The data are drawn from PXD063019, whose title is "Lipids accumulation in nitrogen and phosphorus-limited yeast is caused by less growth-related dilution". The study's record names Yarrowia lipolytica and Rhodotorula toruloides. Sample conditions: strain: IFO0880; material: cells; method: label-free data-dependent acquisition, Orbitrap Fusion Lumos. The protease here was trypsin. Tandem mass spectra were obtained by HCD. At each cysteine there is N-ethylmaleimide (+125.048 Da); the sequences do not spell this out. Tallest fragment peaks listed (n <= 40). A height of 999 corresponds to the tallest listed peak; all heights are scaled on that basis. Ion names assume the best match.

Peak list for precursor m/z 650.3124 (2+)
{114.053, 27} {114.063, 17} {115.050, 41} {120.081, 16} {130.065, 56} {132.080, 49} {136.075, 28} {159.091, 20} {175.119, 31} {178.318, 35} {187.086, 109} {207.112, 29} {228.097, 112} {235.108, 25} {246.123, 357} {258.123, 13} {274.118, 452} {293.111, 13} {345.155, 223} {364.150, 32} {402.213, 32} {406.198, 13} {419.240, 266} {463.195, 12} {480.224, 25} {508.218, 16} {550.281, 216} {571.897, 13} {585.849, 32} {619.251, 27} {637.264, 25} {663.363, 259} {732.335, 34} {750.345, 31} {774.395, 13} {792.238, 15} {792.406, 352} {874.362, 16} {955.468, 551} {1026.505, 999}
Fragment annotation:
- 175.119: y1 +R
- 419.240: y3 +PF
- 550.281: y4 +M
- 663.363: y5 +L
- 792.406: y6 +E
- 955.468: y7 +Y
- 1026.505: y8 +A
- 274.118: b2 +SW
- 345.155: b3 +A
- 508.218: b4 +Y
- 637.264: b5 +E
- 750.345: b6 +L
- 402.213: y3-NH3
- 774.395: y6-H2O
- 619.251: b5-H2O
- 732.335: b6-H2O
- 246.123: a2
- 480.224: a4
- 207.112: internal-AY-CO
- 235.108: internal-AY
- 258.123: internal-WA
- 293.111: internal-YE
- 364.150: internal-AYE
- 406.198: internal-YEL
- 120.081: F immonium
- 136.075: Y immonium
- 159.091: W immonium
Suggested sequence: SWAYELMPFR
Estimated confidence: 0.99
Mods: none
Theoretical neutral mass: 1298.6118 Da
Error: -1.2 ppm
Bond coverage: 7 of 9
Precursor neutral mass: 1298.610 Da
Residues whose order the peaks leave open: S1-W2, P8-F9